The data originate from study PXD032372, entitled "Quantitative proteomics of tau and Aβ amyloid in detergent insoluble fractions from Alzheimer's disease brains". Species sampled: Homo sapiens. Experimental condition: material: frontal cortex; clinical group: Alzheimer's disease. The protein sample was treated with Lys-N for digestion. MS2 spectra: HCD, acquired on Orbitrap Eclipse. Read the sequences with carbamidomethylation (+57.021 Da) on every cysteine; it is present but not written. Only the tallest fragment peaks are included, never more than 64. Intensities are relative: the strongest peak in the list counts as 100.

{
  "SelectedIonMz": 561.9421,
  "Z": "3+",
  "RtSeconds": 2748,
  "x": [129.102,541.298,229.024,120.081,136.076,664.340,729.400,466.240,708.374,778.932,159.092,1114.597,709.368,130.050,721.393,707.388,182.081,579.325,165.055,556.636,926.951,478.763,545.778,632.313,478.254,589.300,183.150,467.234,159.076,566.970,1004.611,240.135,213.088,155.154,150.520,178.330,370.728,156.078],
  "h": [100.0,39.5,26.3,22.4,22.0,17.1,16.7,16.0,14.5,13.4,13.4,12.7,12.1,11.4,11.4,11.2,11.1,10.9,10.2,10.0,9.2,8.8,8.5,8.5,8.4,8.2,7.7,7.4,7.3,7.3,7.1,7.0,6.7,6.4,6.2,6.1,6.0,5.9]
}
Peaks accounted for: 466.240 = y3 +YRQ, 579.325 = y4 +L, 708.374 = y5 +E, 129.102 = b2(2+) +KK, 130.050 = y1-NH3, 136.076 = imm(Y), 159.092 = imm(W)
Proposed peptides:
  KKWQEEM(+15.99)ELYRQ (prob. 0.90)
Modified residues: oxidation on M7
Formula: C74H114N20O23S
Monoisotopic mass: 1682.8086 Da
Mass error: -2.5 ppm
Share of listed intensity explained: 35%
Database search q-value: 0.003
Protein match: Apolipoprotein A-I (APOA1, P02647)
Taxon: Homo sapiens